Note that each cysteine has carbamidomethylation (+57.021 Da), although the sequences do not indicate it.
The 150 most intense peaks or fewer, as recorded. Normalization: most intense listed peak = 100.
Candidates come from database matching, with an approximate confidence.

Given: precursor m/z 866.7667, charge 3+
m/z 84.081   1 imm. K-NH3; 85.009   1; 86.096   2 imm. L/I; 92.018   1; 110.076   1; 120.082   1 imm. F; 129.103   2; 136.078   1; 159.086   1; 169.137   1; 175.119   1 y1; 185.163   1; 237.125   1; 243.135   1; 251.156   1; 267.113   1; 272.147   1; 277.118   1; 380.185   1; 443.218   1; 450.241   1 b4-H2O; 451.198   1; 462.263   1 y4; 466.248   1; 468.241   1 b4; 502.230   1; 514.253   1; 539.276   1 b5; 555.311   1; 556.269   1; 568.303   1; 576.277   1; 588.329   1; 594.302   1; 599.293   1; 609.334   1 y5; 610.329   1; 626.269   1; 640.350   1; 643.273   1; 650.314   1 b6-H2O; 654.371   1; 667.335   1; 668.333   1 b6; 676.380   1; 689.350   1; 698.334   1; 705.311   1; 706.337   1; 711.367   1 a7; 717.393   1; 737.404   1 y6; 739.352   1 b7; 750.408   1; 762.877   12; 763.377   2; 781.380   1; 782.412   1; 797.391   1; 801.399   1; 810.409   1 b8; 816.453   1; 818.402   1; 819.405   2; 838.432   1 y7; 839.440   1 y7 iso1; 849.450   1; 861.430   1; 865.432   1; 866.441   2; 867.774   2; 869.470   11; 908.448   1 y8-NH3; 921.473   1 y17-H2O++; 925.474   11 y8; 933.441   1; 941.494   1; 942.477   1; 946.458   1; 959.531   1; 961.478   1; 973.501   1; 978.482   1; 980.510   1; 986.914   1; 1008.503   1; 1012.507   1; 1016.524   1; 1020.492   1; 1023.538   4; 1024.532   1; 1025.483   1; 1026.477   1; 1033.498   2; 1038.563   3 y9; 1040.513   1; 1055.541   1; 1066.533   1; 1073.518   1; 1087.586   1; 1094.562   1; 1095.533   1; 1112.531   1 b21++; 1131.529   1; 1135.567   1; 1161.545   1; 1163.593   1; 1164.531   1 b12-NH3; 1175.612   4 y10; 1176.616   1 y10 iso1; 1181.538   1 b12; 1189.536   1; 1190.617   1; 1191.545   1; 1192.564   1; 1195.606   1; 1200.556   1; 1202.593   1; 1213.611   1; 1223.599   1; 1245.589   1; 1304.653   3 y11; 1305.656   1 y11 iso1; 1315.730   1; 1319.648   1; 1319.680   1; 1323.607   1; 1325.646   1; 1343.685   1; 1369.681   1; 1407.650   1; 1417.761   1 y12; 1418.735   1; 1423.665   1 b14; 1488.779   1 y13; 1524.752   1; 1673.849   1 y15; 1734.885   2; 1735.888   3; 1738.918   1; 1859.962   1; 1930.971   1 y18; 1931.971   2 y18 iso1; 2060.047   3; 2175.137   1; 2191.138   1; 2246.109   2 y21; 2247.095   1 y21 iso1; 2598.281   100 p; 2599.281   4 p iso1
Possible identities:
1) [-17.0265]-QLKDAEAADNAALEHLSTQFSISR (90%)
PTMs: cyclisation to pyroglutamate on the N-terminus | Formula: C111H176N32O40 | Intensity explained: 60% | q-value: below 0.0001 | From protein: Uncharacterized protein (PS683_02350, A0A5E6WKD0) | Organism: Pseudomonas fluorescens | Observed mass: 2597.278 Da | Order not fixed by the main ion series: Q1-K3, N10-A11, I22-S23

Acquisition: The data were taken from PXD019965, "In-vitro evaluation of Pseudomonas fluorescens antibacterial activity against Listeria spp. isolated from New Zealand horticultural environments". The biological material was derived from Pseudomonas fluorescens. The sample: material: cells; medium: BHI broth; time: 24 h growth; extract: whole-cell lysate, tryptic digest. Digestion enzyme: trypsin. The mass spectrometer used for acquisition was TripleTOF 6600.